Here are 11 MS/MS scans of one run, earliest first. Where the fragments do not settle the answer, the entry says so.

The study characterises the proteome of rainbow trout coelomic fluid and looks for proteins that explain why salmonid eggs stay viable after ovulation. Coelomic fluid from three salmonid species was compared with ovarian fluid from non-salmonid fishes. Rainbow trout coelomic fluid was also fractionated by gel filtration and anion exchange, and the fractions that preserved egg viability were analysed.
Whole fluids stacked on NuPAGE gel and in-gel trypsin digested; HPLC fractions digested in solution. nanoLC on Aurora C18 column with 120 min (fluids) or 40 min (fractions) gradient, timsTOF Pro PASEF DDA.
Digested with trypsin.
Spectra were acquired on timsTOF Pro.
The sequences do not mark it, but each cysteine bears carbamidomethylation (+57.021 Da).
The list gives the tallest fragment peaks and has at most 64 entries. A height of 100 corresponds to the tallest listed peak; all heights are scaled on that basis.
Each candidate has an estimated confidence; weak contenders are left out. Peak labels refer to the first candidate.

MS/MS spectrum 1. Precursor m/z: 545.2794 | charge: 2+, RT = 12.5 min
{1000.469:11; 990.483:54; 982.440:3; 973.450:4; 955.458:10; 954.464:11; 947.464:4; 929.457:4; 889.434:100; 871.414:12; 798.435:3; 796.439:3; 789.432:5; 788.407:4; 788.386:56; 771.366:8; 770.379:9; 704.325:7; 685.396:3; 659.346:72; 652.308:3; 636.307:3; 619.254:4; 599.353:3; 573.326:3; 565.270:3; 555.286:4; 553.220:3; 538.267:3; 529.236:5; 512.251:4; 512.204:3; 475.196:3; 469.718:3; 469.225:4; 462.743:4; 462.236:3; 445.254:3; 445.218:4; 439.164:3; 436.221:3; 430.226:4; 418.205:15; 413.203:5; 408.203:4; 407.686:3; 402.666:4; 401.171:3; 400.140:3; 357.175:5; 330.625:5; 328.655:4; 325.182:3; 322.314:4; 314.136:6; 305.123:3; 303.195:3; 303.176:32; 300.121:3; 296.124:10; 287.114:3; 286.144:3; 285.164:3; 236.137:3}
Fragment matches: 303.176: y_2 +QR, 418.205: y_3 +D, 659.346: y_5 +LQ, 788.386: y_6 +E, 889.434: y_7 +T, 445.218: y_7(2+), 990.483: y_8 +T, 285.164: y_2-H2O, 401.171: y_3-NH3, 529.236: y_4-NH3, 770.379: y_6-H2O, 771.366: y_6-NH3, 871.414: y_7-H2O, 436.221: y_7-H2O(2+), 973.450: y_8-NH3, 413.203: b_4-H2O, 357.175: int(LQD)
Suggested sequence: VTTELQDQR (fairly high, 95%)
Modifications: none

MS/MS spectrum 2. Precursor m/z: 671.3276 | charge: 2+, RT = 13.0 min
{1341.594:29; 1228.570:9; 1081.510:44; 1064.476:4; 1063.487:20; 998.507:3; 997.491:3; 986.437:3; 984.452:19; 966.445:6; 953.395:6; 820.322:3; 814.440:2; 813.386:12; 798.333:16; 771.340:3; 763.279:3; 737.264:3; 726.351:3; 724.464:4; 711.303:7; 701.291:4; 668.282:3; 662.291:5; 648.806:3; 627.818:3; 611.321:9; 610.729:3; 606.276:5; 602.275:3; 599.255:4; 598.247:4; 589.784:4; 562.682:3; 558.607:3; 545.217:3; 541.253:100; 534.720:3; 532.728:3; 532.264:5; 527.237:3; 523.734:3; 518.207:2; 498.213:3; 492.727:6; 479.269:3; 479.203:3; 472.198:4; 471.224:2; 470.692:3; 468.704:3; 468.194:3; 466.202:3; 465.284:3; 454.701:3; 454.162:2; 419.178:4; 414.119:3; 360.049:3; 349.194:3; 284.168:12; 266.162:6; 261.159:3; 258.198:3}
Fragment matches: 284.168: y_2 +HK, 611.321: y_5 +NNV, 726.351: y_6 +D, 813.386: y_7 +S, 984.452: y_9 +GN, 492.727: y_9(2+), 1081.510: y_10 +P, 541.253: y_10(2+), 1228.570: y_11 +F, 261.159: b_2 +IF, 266.162: y_2-H2O, 479.269: y_4-H2O, 966.445: y_9-H2O, 1063.487: y_10-H2O, 1064.476: y_10-NH3, 606.276: y_11-NH3(2+)
Suggested sequence: IFPGNSDNNVHK (fairly high, 95%)
Modifications: none

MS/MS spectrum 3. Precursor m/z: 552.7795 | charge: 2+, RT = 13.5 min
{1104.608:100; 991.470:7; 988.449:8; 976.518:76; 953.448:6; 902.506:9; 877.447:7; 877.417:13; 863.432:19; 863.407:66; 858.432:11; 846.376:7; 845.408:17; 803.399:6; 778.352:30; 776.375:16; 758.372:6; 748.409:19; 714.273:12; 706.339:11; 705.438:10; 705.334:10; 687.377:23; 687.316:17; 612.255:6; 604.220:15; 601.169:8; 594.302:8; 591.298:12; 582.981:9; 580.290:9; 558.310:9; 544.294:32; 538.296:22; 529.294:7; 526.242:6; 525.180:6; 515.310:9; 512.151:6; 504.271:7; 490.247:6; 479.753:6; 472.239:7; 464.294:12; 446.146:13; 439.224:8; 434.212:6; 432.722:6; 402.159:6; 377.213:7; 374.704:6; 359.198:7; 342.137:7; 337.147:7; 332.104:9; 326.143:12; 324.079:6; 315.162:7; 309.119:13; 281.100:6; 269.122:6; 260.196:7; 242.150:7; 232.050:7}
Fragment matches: 260.196: y_2 +IK, 490.247: y_4 +DD, 591.298: y_5 +T, 705.334: y_6 +N, 776.375: y_7 +A, 863.407: y_8 +S, 991.470: y_9 +Q, 242.150: b_2 +LQ, 472.239: y_4-H2O, 758.372: y_7-H2O, 845.408: y_8-H2O, 846.376: y_8-NH3
Suggested sequence: LQSANTDDIK (high, 99%)
Modifications: none

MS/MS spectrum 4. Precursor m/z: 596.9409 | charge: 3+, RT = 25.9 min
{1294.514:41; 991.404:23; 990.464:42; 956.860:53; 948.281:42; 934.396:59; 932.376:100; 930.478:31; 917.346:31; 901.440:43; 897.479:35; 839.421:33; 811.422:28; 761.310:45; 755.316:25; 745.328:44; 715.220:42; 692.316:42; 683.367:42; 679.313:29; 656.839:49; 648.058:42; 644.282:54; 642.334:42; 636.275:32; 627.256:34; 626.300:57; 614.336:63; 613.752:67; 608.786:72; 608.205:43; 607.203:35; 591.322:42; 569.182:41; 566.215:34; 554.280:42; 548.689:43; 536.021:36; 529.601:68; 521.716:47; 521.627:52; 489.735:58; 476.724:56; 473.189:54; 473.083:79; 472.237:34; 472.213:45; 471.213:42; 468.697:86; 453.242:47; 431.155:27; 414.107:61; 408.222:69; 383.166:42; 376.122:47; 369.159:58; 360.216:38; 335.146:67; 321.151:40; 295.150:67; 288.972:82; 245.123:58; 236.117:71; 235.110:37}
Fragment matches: 335.146: y_2 +CR, 472.213: y_3 +H, 644.282: y_5 +AT, 932.376: y_7 +CQ, 1294.514: y_10 +FSQ, 642.334: b_5, 608.786: b_10(2+), 627.256: y_5-NH3, 755.316: y_6-NH3, 521.716: y_8-H2O(2+), 839.421: b_7-H2O, 614.336: a_5
Suggested sequence: HPFLFSQCQATHCR (medium, 80%)

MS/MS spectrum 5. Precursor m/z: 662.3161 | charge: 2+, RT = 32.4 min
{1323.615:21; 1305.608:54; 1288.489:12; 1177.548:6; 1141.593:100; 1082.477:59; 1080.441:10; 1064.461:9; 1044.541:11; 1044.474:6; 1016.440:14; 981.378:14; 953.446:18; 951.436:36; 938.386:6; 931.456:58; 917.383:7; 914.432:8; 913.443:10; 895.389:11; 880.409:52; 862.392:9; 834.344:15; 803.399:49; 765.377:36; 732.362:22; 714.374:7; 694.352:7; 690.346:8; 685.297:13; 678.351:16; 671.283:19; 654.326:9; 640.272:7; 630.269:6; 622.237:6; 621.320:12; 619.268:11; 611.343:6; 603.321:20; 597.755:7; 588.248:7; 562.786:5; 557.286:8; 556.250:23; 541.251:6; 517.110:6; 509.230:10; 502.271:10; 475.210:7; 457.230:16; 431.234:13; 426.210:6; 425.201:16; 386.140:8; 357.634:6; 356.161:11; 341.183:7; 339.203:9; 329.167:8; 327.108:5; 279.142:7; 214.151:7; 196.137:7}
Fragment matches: 425.201: y_3 +YDK, 621.320: y_5 +PV, 678.351: y_6 +G, 765.377: y_7 +S, 880.409: y_8 +D, 951.436: y_9 +A, 1082.477: y_10 +M, 862.392: y_8-H2O, 1064.461: y_10-H2O, 1177.548: y_11-H2O, 356.161: b_3-NH3, 426.210: b_4-H2O, 685.297: b_7-H2O, 1044.474: b_10-H2O, 214.151: a_2, 1323.615: parent, 341.183: int(SGPV)
Suggested sequence: QIMADSGPVYDK (high, 99%)
Modifications: none

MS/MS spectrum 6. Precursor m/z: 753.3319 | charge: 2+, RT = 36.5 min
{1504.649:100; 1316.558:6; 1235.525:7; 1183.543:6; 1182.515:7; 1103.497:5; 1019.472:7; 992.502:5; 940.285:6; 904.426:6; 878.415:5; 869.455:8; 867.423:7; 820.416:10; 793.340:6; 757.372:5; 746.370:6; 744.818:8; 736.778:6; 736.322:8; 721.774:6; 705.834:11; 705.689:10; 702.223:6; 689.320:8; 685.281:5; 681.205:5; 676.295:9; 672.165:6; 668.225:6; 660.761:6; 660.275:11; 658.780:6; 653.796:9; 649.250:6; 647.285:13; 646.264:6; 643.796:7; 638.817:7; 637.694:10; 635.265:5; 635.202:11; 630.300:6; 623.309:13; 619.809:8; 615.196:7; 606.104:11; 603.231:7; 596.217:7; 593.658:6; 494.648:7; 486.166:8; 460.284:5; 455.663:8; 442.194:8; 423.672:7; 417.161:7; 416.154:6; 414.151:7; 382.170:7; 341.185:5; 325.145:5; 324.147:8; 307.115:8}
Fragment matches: 904.426: y_8, 1019.472: y_9 +D, 1182.515: y_10 +Y, 324.147: b_2 +WH, 676.295: y_6-H2O, 744.818: parent-NH3(2+)
Suggested sequence: WHYDPLSGNCTR (low, 60%)

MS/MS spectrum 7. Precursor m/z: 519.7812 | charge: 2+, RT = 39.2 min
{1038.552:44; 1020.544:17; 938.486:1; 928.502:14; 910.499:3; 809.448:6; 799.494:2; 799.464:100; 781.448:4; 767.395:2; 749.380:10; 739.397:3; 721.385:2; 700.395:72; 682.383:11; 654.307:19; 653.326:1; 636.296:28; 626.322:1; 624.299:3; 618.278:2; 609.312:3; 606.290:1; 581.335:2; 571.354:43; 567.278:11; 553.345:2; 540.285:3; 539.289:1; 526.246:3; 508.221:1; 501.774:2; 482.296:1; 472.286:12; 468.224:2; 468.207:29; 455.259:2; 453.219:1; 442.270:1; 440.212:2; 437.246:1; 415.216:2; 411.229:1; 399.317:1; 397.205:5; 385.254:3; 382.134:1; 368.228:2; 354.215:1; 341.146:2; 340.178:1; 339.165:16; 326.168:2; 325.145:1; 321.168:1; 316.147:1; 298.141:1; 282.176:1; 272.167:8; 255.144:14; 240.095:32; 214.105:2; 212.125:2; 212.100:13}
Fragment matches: 385.254: y_3 +LPR, 472.286: y_4 +S, 571.354: y_5 +V, 468.207: b_4, 567.278: b_5 +V, 654.307: b_6 +S, 767.395: b_7 +L, 255.144: y_2-NH3, 368.228: y_3-NH3, 455.259: y_4-NH3, 553.345: y_5-H2O, 682.383: y_6-NH3, 781.448: y_7-NH3, 910.499: y_8-NH3, 636.296: b_6-H2O, 749.380: b_7-H2O, 440.212: a_4, 739.397: a_7, 1038.552: parent
Suggested sequence: (pyro)-QEVQVSLPR (medium, 75%)

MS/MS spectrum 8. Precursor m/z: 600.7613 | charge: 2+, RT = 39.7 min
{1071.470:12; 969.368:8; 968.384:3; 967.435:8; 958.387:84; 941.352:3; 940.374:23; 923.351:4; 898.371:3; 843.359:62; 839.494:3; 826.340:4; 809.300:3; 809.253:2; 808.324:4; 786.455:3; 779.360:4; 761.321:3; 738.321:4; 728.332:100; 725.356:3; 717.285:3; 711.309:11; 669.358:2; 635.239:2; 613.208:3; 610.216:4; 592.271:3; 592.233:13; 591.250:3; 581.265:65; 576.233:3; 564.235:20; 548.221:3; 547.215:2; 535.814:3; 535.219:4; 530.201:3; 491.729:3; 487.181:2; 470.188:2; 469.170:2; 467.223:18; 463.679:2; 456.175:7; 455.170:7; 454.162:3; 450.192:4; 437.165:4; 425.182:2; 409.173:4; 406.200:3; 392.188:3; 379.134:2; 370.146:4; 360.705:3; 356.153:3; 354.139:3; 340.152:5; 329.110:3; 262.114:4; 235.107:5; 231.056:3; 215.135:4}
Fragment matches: 467.223: y_3 +YER, 581.265: y_4 +N, 728.332: y_5 +F, 843.359: y_6 +D, 958.387: y_7 +D, 1071.470: y_8 +L, 450.192: y_3-NH3, 564.235: y_4-NH3, 711.309: y_5-NH3, 356.153: y_5-NH3(2+), 826.340: y_6-NH3, 940.374: y_7-H2O, 941.352: y_7-NH3, 340.152: b_3-H2O, 425.182: int(FNY)
Suggested sequence: ELDDFNYER (high, 98%)
Modifications: none

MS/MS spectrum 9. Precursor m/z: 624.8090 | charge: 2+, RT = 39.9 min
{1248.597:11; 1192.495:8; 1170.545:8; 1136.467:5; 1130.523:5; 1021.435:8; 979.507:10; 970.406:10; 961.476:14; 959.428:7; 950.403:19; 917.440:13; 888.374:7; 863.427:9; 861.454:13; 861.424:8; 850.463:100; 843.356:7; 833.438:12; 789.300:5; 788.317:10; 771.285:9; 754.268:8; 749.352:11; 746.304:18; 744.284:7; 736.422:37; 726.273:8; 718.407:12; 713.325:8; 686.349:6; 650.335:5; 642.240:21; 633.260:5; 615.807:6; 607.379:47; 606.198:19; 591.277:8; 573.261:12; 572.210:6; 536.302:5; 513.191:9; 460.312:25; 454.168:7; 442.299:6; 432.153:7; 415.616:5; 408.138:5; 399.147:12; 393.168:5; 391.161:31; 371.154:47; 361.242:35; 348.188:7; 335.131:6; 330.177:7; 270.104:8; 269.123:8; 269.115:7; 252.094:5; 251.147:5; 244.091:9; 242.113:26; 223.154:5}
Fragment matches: 536.302: y_4, 736.422: y_6 +VT, 850.463: y_7 +N, 979.507: y_8 +E, 270.104: b_3 +(pyro)-QTG, 399.147: b_4 +E, 513.191: b_5 +N, 718.407: y_6-H2O, 833.438: y_7-NH3, 252.094: b_3-H2O, 242.113: a_3, 371.154: a_4, 615.807: parent-H2O(2+), 1248.597: parent
Suggested sequence: (pyro)-QTGENVTELFK (low, 55%)

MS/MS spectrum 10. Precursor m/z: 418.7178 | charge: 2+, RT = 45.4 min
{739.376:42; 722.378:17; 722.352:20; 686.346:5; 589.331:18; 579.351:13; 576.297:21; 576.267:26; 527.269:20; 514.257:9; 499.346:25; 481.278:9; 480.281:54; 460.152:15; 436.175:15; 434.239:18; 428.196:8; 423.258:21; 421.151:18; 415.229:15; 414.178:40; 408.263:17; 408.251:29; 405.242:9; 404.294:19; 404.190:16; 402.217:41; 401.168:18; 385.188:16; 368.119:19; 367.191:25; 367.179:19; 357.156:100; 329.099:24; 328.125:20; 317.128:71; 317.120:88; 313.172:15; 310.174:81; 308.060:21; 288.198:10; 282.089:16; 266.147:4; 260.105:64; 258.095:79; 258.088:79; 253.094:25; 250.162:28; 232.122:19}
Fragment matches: 367.191: y_3 +YGK, 480.281: y_4 +L, 739.376: y_6 +VC, 357.156: b_3 +PVC, 722.352: y_6-NH3
Suggested sequence: PVCLYGK (very low, 30%)

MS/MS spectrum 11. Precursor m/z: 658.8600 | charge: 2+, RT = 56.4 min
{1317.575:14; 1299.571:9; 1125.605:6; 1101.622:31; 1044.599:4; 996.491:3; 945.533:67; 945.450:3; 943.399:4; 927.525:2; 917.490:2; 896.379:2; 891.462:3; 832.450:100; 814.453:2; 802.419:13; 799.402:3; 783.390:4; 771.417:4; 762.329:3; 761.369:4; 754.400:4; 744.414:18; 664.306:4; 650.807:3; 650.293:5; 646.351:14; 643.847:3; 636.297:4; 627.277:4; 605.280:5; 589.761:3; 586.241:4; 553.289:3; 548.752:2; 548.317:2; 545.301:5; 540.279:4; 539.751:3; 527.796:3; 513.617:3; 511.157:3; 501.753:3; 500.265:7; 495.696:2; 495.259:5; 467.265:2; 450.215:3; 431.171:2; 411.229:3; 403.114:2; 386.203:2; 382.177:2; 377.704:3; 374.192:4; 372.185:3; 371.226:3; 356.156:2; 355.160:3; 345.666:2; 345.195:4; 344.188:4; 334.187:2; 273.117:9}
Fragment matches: 545.301: y_5, 646.351: y_6 +T, 832.450: y_8 +SV, 945.533: y_9 +I, 1044.599: y_10 +V, 1101.622: y_11 +G, 273.117: b_3 +NTG, 372.185: b_4 +V, 386.203: y_3-NH3, 927.525: y_9-H2O, 355.160: b_4-NH3, 467.265: b_5-H2O, 754.400: b_8-H2O, 371.226: int(TGVI)
Suggested sequence: NTGVISVTAALDR (fairly high, 95%)
Modifications: none